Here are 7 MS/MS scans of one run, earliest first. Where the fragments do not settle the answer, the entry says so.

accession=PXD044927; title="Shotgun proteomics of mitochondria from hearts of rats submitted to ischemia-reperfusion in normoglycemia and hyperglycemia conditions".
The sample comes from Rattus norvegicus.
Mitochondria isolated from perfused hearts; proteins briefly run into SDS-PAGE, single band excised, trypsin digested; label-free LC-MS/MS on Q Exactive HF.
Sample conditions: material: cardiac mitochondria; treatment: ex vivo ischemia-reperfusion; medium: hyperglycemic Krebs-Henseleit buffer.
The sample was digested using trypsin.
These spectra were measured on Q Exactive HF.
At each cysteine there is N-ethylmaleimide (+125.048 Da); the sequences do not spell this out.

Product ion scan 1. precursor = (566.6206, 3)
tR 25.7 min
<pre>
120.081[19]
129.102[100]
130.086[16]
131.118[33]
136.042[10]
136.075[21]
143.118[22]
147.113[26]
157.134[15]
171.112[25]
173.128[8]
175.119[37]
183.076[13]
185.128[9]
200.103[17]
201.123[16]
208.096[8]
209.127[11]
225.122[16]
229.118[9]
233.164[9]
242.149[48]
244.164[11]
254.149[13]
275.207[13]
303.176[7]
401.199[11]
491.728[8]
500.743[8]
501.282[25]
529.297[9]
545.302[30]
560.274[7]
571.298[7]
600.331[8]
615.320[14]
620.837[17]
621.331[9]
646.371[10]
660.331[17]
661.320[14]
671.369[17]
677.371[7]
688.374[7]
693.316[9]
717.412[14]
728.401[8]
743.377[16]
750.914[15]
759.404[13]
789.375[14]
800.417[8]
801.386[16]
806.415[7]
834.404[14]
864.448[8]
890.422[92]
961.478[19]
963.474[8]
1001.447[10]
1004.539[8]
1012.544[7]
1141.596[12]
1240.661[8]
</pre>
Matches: {"KAITDAAM(diox)M(ox)AEELKK": "40%"}
Marked peaks: 129.102 y1-H2O, 130.086 y1-NH3, 147.113 y1, 275.207 y2, 529.297 b5, 600.331 b6, 646.371 y5, 661.320 y12-CH4SO²⁺, 671.369 b7, 693.316 y12²⁺, 717.412 y6, 834.404 b8, 864.448 y7, 963.474 y8-CH4SO

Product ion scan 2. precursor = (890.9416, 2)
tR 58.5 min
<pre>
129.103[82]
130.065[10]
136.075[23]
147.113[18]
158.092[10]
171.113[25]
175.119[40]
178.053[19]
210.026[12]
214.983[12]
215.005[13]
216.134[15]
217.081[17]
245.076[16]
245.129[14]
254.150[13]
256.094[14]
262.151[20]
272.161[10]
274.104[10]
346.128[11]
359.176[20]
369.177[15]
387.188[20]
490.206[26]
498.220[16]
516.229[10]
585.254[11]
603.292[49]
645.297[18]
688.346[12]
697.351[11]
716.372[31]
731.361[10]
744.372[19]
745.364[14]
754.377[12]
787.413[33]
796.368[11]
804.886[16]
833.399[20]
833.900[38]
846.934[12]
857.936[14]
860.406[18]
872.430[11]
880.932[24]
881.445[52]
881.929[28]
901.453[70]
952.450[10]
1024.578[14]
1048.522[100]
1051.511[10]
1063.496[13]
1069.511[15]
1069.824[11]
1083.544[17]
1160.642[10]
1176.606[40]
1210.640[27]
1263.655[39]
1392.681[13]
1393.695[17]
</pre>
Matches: {"LGTDESKFNAILCSR at M+2": "99%"}
Marked peaks: 158.092 y1-NH3, 171.113 b2, 175.119 y1, 216.134 internal-SK, 217.081 internal-TD, 245.076 internal-DE, 254.150 b3-H2O, 256.094 internal-GTD-H2O, 262.151 y2, 272.161 b3, 274.104 internal-GTD, 369.177 b4-H2O, 387.188 b4, 490.206 y3, 498.220 b5-H2O, 516.229 b5, 585.254 b6-H2O, 603.292 y4, 688.346 y11-NH3²⁺, 716.372 y5, 731.361 b7, 745.364 y12-H2O²⁺, 787.413 y6, 796.368 y13-NH3²⁺, 804.886 y13²⁺, 833.399 y14²⁺, 833.900 y14²⁺+i, 860.406 b8-H2O, 880.932 parent-H2O²⁺, 901.453 y7, 1048.522 y8, 1063.496 b10, 1263.655 y10, 1392.681 y11, 1393.695 y11+i

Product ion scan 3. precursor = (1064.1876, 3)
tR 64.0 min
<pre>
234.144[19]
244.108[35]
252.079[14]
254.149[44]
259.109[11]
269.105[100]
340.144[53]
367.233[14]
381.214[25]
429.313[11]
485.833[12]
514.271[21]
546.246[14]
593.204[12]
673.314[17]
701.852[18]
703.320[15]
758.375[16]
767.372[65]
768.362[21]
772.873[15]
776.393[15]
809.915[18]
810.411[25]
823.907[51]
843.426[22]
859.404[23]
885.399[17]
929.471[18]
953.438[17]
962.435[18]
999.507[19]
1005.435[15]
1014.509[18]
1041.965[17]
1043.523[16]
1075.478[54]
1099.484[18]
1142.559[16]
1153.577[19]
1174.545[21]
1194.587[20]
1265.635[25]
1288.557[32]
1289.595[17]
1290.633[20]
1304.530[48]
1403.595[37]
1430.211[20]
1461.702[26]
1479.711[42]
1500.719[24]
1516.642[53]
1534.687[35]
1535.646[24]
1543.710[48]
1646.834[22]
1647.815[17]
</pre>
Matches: {"MHAAYIRPGGVHQDLPLGLM(ox)DDIYEFSK at M+1": "90%"}
Marked peaks: 234.144 y2, 269.105 b2, 340.144 b3, 381.214 y3, 673.314 y5, 758.375 b14-H2O²⁺, 767.372 b14²⁺, 823.907 b15²⁺, 843.426 b7, 1099.484 y9-CH4SO, 1153.577 b11, 1290.633 b12, 1543.710 y13, 1646.834 b15

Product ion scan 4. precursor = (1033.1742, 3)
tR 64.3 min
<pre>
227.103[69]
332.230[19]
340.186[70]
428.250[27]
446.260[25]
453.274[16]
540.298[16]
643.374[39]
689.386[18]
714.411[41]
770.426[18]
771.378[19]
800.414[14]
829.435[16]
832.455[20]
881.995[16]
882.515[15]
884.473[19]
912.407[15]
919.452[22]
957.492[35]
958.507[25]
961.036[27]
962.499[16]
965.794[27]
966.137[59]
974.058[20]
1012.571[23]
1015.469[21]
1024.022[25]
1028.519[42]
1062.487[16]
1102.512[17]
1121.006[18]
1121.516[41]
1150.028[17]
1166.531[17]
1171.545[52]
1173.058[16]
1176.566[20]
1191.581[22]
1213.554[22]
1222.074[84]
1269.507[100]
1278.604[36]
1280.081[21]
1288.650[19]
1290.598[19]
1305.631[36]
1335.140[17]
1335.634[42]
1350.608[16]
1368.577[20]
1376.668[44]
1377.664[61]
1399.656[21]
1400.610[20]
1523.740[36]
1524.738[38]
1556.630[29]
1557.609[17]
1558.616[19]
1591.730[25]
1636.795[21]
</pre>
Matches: {"LSPELLTTGSFETKDVSDIEEDKDGIEK at M+2": "90%"}
Marked peaks: 340.186 internal-PEL, 428.250 y4-H2O, 446.260 y4, 540.298 b5, 689.386 y6, 965.794 y26³⁺, 1062.487 y9, 1121.006 y20²⁺, 1121.516 y20²⁺+i, 1171.545 y21²⁺, 1213.554 y22-NH3²⁺, 1222.074 y22²⁺, 1278.604 y23²⁺, 1290.598 y11, 1335.140 y24²⁺, 1335.634 y24²⁺+i, 1376.668 b13, 1377.664 y12, 1399.656 y25²⁺, 1591.730 y14

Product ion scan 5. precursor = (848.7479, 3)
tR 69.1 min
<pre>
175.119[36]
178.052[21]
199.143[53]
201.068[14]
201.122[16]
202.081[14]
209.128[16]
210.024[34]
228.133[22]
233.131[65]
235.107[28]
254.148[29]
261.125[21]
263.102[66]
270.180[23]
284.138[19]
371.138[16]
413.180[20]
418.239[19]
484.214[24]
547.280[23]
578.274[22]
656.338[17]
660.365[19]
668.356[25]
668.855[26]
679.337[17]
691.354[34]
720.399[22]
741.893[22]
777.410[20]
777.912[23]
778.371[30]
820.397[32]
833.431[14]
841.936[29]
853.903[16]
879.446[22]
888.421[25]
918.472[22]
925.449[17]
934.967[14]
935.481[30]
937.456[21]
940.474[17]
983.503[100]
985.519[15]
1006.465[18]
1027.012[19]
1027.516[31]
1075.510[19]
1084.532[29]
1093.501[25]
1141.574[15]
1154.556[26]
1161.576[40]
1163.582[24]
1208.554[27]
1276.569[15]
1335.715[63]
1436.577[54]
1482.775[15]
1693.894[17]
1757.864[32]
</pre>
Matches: {"FDLN(deam)SPWEAFPAYRQPPEHLK at M+1": "90%"}
Marked peaks: 235.107 a2, 263.102 b2, 413.180 internal-PWE, 484.214 internal-PWEA, 668.356 y11²⁺, 668.855 y11²⁺+i, 720.399 y6, 741.893 y12²⁺, 777.410 y13²⁺, 777.912 y13²⁺+i, 833.431 y14-NH3²⁺, 841.936 y14²⁺, 934.967 y15²⁺, 983.503 y16²⁺, 1027.012 y17²⁺, 1027.516 y17²⁺+i, 1075.510 y18-H2O²⁺, 1084.532 y18²⁺, 1335.715 y11, 1482.775 y12

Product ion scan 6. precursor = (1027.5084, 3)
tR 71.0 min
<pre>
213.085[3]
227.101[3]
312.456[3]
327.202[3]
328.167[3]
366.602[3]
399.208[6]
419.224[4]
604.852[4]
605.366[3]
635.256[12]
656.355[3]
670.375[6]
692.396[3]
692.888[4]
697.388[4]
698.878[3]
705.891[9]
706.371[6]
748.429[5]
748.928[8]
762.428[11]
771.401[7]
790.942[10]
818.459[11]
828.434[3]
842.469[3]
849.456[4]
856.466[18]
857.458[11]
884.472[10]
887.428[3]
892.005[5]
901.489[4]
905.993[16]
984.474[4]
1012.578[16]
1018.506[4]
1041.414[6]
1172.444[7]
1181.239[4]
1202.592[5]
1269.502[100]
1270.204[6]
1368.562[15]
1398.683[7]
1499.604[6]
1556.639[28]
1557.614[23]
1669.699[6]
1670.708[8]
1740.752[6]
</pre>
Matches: {"KLDREEIKPVMALGMVPMCSYQMER at M+1": "99%"}
Marked peaks: 328.167 internal-PVM, 399.208 internal-PVMA, 604.852 b10²⁺, 635.256 y9²⁺, 670.375 b11²⁺, 697.388 b12-NH3²⁺, 705.891 b12²⁺, 762.428 b13²⁺, 771.401 b6, 790.942 b14²⁺, 856.466 b15²⁺, 884.472 b7, 905.993 b16²⁺, 984.474 y24³⁺, 1012.578 b8, 1041.414 y7, 1172.444 y8, 1269.502 y9, 1368.562 y10, 1499.604 y11, 1556.639 y12, 1669.699 y13, 1670.708 y13+i, 1740.752 y14

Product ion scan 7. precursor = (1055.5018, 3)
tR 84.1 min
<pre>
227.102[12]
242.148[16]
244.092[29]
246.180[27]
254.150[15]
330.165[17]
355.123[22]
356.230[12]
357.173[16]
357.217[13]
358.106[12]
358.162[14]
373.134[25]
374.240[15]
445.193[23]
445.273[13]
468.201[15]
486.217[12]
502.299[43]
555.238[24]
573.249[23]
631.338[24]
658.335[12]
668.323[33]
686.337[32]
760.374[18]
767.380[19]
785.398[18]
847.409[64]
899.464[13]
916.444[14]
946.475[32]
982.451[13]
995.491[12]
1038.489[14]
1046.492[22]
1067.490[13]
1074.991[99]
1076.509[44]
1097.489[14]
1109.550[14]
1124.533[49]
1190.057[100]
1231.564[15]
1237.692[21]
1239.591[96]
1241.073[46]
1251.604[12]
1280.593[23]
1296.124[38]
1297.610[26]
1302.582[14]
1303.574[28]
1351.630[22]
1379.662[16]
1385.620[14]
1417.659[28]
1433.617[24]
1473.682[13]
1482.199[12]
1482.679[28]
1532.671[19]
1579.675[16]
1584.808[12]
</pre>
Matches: {"SLEDQLVMVGQRVEFECEVSEEGAQVK at M+1": "99%"}
Marked peaks: 242.148 internal-QL, 244.092 internal-DQ, 246.180 y2, 330.165 b3, 355.123 internal-EDQ-H2O, 356.230 y3-H2O, 357.173 internal-DQL, 357.217 y3-NH3, 358.106 internal-EC, 358.162 internal-LED, 373.134 internal-EDQ, 374.240 y3, 445.193 b4, 445.273 y4, 486.217 internal-LEDQ, 502.299 y5, 555.238 b5-H2O, 573.249 b5, 631.338 y6, 658.335 a6, 668.323 b6-H2O, 686.337 b6, 760.374 y7, 767.380 b7-H2O, 785.398 b7, 847.409 y8, 916.444 b8, 946.475 y9, 982.451 y16²⁺, 1046.492 y17²⁺, 1074.991 y18²⁺, 1124.533 y19²⁺, 1190.057 y20²⁺, 1239.591 y21²⁺, 1296.124 y22²⁺, 1303.574 y11, 1351.630 y23-NH3²⁺, 1417.659 y24²⁺, 1473.682 y25-NH3²⁺, 1482.199 y25²⁺, 1579.675 y13, 1584.808 b14